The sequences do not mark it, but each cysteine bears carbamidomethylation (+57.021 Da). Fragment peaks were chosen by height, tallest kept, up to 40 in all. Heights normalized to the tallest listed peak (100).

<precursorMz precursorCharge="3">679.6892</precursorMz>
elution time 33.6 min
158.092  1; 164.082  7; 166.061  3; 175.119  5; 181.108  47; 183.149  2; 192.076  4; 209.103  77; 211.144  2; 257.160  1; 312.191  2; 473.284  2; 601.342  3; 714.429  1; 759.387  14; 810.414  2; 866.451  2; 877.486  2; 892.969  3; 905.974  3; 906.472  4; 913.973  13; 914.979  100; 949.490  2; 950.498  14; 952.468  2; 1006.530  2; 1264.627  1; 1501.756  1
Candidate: HAPLT[Formyl]PKEEEYLQAQVR (long shot, 30%); else HAPLTPK[Formyl]EEEYLQAQVR (long shot, 5%)
The peaks do not settle the modification site.
Precursor neutral mass: 2036.046 Da
Peak identities under the best match: 914.979 y15++; 209.103 b2; 181.108 a2; 950.498 y16++; 175.119 y1; 906.472 y15-NH3++; 905.974 y15-H2O++; 601.342 y5; 877.486 y7; 183.149 PL-CO internal; 211.144 PL internal; 866.451 y14++; 1006.530 y8; 473.284 y4; 714.429 y6; 158.092 y1-NH3; 1264.627 y10; 257.160 y2-NH3

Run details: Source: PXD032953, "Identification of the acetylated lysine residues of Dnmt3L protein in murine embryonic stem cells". organism=Mus musculus. Proteolysis: trypsin. Instrument of acquisition: Q Exactive.